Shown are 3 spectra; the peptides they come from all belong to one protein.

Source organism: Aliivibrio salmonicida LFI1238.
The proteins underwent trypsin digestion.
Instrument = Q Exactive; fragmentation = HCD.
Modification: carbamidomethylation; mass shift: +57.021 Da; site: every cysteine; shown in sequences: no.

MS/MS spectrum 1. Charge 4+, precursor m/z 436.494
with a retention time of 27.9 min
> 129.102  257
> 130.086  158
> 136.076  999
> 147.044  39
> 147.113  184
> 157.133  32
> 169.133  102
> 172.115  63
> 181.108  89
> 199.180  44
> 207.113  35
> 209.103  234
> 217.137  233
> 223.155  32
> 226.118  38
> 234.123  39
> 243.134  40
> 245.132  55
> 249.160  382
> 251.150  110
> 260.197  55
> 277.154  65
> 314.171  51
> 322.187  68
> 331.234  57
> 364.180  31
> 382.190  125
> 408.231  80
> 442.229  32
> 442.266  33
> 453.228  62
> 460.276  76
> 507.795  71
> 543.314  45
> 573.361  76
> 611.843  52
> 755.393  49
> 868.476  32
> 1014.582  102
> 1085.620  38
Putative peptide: YIMLHAPTDKLEAIK
Est. probability: 0.99
Fragment matches:
ion	m/z
y1-H2O	129.102
y1-NH3	130.086
imm. Y	136.076
y1	147.113
internal-HA-CO	181.108
internal-HA	209.103
internal-IM-CO	217.137
internal-LH-CO	223.155
internal-LE	243.134
internal-IM	245.132
a2	249.160
internal-LH	251.150
y2	260.197
b2	277.154
internal-LEA	314.171
internal-LHA	322.187
y3	331.234
internal-MLH	382.190
y11+++	408.231
internal-PTDK	442.229
y4-H2O	442.266
internal-MLHA	453.228
y4	460.276
y9++	507.795
y10++	543.314
y5	573.361
y11++	611.843
y9	1014.582
y10	1085.620

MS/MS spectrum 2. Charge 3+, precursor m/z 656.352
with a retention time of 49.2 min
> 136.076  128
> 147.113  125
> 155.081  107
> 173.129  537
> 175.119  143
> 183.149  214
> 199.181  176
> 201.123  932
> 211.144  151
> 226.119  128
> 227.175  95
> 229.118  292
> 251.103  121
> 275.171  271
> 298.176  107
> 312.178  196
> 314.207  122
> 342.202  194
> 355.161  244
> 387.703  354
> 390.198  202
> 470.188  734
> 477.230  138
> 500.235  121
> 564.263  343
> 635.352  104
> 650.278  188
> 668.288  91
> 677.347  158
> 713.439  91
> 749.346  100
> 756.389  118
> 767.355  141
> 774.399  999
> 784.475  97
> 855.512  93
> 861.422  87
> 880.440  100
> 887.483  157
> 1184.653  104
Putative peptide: SLLPGAEDPTVLPLSSDGAK
Est. probability: 0.99
Fragment matches:
ion	m/z
y1	147.113
internal-PG	155.081
a2	173.129
internal-LP-CO	183.149
internal-LL-CO	199.181
b2	201.123
internal-LP	211.144
internal-PGA	226.119
internal-LL	227.175
y3	275.171
internal-PTV	298.176
b3	314.207
internal-PGAE	355.161
y8++	387.703
y4	390.198
internal-PGAED	470.188
y5	477.230
internal-PLSSD	500.235
y6	564.263
y7	677.347
y8-H2O	756.389
y8	774.399
b9	880.440
y9	887.483
y12	1184.653

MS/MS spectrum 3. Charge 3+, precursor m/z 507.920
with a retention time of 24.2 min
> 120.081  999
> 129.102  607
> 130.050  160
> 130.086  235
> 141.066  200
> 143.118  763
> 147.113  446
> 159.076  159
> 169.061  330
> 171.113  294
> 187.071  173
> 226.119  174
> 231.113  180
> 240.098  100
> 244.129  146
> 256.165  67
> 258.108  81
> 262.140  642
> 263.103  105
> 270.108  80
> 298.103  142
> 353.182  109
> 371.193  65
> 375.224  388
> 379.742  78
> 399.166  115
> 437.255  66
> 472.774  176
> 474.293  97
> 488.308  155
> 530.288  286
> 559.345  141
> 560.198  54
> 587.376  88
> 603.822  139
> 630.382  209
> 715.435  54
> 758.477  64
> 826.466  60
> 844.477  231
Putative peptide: EGEFDADKAALIDK
Est. probability: 0.99
Fragment matches:
ion	m/z
imm. F	120.081
y1-H2O	129.102
y1-NH3	130.086
y1	147.113
a2	159.076
b2-H2O	169.061
b2	187.071
y2-H2O	244.129
internal-AAL	256.165
y2	262.140
internal-FD	263.103
b3-H2O	298.103
y3	375.224
y7++	379.742
y8++	437.255
y9++	472.774
y4	488.308
y10++	530.288
y5	559.345
b5-H2O	560.198
y11++	603.822
y6	630.382
y7	758.477
Looks chimeric with: AVEQLVLDK, charge 2, m/z 507.79; its peaks: b2 171.113, y4 474.293, y5 587.376, y6 715.435, y7 844.477

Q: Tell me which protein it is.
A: ATP phosphoribosyltransferase (hisG, B6EJ87).

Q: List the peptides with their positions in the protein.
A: EGEFDADKAALIDK (198-211), YIMLHAPTDKLEAIK (227-241), SLLPGAEDPTVLPLSSDGAK (242-261).

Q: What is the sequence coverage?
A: 16% (49 of 298 residues).